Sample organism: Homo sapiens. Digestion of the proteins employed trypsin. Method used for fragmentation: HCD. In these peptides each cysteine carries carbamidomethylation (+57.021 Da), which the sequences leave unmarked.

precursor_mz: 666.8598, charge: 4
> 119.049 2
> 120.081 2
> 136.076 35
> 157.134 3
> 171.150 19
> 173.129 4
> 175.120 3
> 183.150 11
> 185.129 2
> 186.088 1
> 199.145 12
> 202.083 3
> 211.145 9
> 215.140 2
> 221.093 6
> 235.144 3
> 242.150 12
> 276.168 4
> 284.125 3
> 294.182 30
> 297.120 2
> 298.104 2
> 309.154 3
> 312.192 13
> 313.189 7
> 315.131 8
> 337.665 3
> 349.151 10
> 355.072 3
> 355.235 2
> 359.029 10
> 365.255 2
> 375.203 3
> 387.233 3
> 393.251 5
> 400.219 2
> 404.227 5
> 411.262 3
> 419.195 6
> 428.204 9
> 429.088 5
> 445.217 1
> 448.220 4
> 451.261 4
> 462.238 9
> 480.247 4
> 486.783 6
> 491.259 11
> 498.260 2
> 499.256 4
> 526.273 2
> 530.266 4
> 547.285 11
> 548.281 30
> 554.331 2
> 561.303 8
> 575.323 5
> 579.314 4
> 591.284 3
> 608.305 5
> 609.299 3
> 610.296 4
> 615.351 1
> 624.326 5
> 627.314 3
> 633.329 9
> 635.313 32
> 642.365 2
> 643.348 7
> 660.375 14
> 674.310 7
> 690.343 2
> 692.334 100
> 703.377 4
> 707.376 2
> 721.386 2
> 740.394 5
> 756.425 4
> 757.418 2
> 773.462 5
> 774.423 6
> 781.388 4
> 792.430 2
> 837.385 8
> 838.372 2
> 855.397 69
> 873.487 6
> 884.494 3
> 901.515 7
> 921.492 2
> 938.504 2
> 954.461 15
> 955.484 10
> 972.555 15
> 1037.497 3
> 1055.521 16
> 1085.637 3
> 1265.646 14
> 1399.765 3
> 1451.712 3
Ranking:
1) VVSNFILQALQGEPLTVYGSGSQTR [0.99]
PTMs: none
Formula: C118H190N32O38
Mass error: +6.8 ppm
Share of listed intensity explained: 81%
Bonds covered: 20 of 24
Protein: UDP-glucuronic acid decarboxylase 1 (UXS1, Q8NBZ7)
Location: 273-297
Assigned peaks: 120.081 imm F | 136.076 imm Y | 157.134 internal-AL-CO | 171.150 a2 | 175.120 y1 | 183.150 internal-PL-CO | 185.129 internal-AL | 186.088 internal-QG | 199.145 b2 | 202.083 internal-SN | 211.145 internal-PL | 215.140 internal-LT | 221.093 internal-YG | 242.150 internal-LQ | 276.168 y2 | 284.125 internal-GEP | 294.182 internal-PLT-H2O | 297.120 internal-QGE-H2O | 309.154 y6-H2O++ | 312.192 internal-PLT | 313.189 internal-LQA | 315.131 internal-QGE | 337.665 y7-H2O++ | 349.151 internal-SNF | 355.235 internal-ILQ | 375.203 internal-NFI | 400.219 b4 | 404.227 y3 | 411.262 internal-PLTV | 419.195 y8-H2O++ | 428.204 y8++ | 448.220 internal-VSNF | 462.238 internal-SNFI | 491.259 y4 | 530.266 b5-NH3 | 547.285 b5 | 548.281 y5 | 624.326 y12-H2O++ | 633.329 y12++ | 635.313 y6 | 642.365 b6-H2O | 643.348 b6-NH3 | 660.375 b6 | 692.334 y7 | 756.425 b7-NH3 | 773.462 b7 | 781.388 y15-H2O++ | 837.385 y8-H2O | 838.372 y8-NH3 | 855.397 y8 | 884.494 b8-NH3 | 901.515 b8 | 954.461 y9 | 972.555 b9 | 1037.497 y10-H2O | 1055.521 y10 | 1085.637 b10 | 1265.646 y12 | 1399.765 b13 | 1451.712 y14